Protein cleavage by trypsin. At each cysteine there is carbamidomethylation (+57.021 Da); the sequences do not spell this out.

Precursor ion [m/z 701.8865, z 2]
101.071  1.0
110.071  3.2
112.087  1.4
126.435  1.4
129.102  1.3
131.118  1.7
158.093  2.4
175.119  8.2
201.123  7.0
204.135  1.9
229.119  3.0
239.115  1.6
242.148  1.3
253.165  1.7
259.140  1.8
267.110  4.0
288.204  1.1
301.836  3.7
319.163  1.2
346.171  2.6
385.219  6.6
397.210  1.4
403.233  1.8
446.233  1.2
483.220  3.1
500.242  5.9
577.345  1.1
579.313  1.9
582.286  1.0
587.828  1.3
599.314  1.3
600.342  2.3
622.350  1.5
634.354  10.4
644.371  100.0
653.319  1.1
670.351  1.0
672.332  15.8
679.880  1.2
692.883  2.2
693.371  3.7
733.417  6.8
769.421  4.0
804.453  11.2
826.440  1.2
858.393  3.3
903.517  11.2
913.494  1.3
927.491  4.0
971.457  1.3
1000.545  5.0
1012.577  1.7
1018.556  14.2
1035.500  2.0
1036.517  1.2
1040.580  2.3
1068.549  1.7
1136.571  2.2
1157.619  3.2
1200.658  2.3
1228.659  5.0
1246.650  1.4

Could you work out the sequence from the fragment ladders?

From precursor m/z 701.8865 and charge 2+, the neutral mass comes to 1401.758 Da.

y ions, from the C-terminus, starting at water plus a proton (19.018):
y1 175.119: +156.101 = R
y? 634.354: +459.235 = a gap, left open
y? 733.417: +99.063 = V
y? 804.453: +71.036 = A
y? 903.517: +99.064 = V
y? 1018.556: +115.039 = D
From the last y ion to the intact peptide (MH+): 384.21 = a gap, left open

b series | from N-terminus | start H+ (1.007):
b2 229.119: +228.112 = a gap (could be D + L/I, or E + V, or M + P, in either order)
b3 385.219: +156.100 = R
b4 500.242: +115.023 = D
b5 599.314: +99.072 = V
b6 670.351: +71.037 = A
b7 769.421: +99.070 = V
b8 826.440: +57.019 = G
b9 927.491: +101.051 = T
b10 1040.580: +113.089 = L/I
b12 1228.659: +188.079 = a gap (could be G + M, or S + T, in either order)
Delta mass, final b ion to full peptide (MH+ minus water): 156.10 = R

Reading, N- to C-terminus: <228.112>RDVAVGTL<188.079>R (unresolved stretches are given as masses). L stands for leucine or isoleucine, which have the same mass.

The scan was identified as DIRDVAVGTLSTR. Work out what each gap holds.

228.112: DI, 228.111 by calculation
188.079: ST, 188.080 by calculation
The peptide's calculated mass is 1401.758 Da.

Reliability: very strong
Peak identities:
644.371: y12^2+
1018.556: y10
804.453: y8
903.517: y9
634.354: y6
175.119: y1
201.123: a2
733.417: y7
385.219: b3
500.242: b4
1000.545: y10-18
1228.659: b12
769.421: b7
927.491: b9
693.371: p-17^2+
1157.619: y11-17
483.220: b4-17
229.119: b2
346.171: y3-17
158.093: y1-17
1040.580: b10
1200.658: a12
692.883: p-18^2+
579.313: y11-17^2+
259.140: y2-17
1012.577: a10
112.087: Imm-R-17
599.314: b5
587.828: y11^2+
826.440: b8
653.319: b6-17
670.351: b6
582.286: b5-17
Another precursor seems to contribute: LCPHVSVQNPLADPESSPR (3+), giving y4 446.233, y6 672.332, y8 858.393, b9 1035.500